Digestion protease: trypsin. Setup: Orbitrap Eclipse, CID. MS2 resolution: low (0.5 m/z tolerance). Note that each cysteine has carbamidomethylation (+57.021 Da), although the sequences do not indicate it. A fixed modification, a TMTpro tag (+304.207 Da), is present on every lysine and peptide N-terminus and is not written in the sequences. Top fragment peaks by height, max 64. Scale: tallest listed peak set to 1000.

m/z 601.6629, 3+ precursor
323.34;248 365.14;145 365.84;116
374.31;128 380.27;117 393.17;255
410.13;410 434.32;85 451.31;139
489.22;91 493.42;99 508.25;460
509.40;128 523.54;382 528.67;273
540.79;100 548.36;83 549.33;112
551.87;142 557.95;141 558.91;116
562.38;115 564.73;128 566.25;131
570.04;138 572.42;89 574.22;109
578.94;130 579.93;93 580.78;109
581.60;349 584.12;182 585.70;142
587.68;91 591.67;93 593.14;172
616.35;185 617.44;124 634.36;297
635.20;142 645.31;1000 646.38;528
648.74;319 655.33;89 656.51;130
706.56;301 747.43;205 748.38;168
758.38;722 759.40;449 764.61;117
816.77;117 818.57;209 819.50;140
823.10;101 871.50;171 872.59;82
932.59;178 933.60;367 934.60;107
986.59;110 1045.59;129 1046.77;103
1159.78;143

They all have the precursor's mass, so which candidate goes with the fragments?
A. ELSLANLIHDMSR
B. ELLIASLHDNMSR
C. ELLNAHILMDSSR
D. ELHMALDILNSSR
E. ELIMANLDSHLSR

It is A, ELSLANLIHDMSR.

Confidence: 99%
Fragment matches: 393.17 is y3; 508.25 is y4; 645.31 is y5; 758.38 is y6; 871.50 is y7; 493.42 is y8^2; 434.32 is b1; 634.36 is b3; 747.43 is b4; 818.57 is b5; 932.59 is b6; 1045.59 is b7; 523.54 is b7^2; 648.74 is b9^2; 616.35 is b3-18; 509.40 is y4 M+1; 635.20 is b3 M+1; 646.38 is y5 M+1; 759.40 is y6 M+1; 819.50 is b5 M+1; 872.59 is y7 M+1; 1046.77 is b7 M+1